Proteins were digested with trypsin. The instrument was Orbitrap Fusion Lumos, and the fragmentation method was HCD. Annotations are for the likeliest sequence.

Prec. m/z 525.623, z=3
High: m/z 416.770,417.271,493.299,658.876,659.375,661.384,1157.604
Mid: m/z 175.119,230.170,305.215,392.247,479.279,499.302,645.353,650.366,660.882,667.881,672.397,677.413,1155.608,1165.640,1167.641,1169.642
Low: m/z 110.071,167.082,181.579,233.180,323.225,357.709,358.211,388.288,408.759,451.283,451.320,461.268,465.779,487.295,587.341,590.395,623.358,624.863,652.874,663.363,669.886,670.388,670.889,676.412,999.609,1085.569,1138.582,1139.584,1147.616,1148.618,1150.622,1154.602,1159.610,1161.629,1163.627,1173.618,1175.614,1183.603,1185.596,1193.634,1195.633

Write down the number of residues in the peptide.
Number of residues: 8.

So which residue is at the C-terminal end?
Arginine, i.e. R.

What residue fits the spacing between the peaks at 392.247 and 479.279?
The gap amounts to 87.032; the matching residue is serine (S) at residue mass 87.032.

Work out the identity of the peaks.
175.119 (y(1)) | 416.770 (y(4) 2+) | 392.247 (b(1)) | 479.279 (b(2)) | 590.395 (y(2)-NH3) | 461.268 (b(2)-H2O) | 645.353 (b(4)-H3PO4) | 451.283 (a(2)) | 305.215 (tag ion)

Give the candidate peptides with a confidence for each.
[+304.2071]-SSPS[+79.9663]PQK[+304.2071]R
Probability correct: 98%

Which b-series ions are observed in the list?
b1 and b2.

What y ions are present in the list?
y1 and y4.

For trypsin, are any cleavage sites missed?
Missed after K7; count 1.